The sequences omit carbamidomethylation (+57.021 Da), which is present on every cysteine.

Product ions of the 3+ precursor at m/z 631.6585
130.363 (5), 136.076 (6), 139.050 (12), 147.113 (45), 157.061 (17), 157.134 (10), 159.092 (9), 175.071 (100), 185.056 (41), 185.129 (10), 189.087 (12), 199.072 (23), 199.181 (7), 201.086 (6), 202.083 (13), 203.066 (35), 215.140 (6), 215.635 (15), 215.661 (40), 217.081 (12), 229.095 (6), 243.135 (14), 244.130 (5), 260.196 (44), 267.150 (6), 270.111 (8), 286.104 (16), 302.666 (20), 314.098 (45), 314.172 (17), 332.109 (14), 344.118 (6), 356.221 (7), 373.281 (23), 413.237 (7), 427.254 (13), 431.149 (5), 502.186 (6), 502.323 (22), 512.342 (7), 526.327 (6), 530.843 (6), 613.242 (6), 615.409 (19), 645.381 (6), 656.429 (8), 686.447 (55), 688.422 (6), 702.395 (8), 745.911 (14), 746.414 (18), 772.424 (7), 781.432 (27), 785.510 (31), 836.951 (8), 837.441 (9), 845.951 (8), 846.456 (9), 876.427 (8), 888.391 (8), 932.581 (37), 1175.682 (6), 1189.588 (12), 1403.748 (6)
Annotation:
147.113	y(1) +K
260.196	y(2) +L
373.281	y(3) +L
502.323	y(4) +E
615.409	y(5) +L
686.447	y(6) +A
785.510	y(7) +V
932.581	y(8) +F
530.843	y(9)^2 +K
1175.682	y(10) +D
645.381	y(11)^2 +N
702.395	y(12)^2 +N
745.911	y(13)^2 +S
781.432	y(14)^2 +A
845.951	y(15)^2 +E
203.066	b(2) +DS
332.109	b(3) +E
772.424	y(14)-18^2
836.951	y(15)-18^2
837.441	y(15)-17^2
185.056	b(2)-18
314.098	b(3)-18
175.071	a(2)
157.134	internal AL-28
185.129	internal AL
189.087	internal SE-28
199.072	internal SE-18
201.086	internal EA
202.083	internal SN
215.140	internal LE-28
217.081	internal SE
229.095	internal NN
243.135	internal LE
244.130	internal DK
314.172	internal ALE
344.118	internal NND
413.237	internal VALE
427.254	internal ALEL
431.149	internal SNND
746.414	y(13)^2 M+1
846.456	y(15)^2 M+1
Match: DSEASNNDKFVALELLK
Probability correct: 0.99
Not ruled out: none
Elemental formula: C82H133N21O30
Mass error: +0.5 ppm
Explained intensity: 77%
Backbone bonds with an ion: 15 of 16
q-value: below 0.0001
Source protein: fumarate hydratase (EmuJ_000256500, A0A087W2H9)
Species: Echinococcus multilocularis
Observed mass: 1891.954 Da
Residues the ladder does not order: D1-S2

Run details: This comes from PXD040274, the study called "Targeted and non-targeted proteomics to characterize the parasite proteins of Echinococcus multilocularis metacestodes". This one is from Echinococcus multilocularis. The sample: material: metacestode vesicle tissue; method: nanoLC C18, Q Exactive, data-dependent label-free. Peptides were generated by digestion with trypsin. Peptide fragmentation: HCD.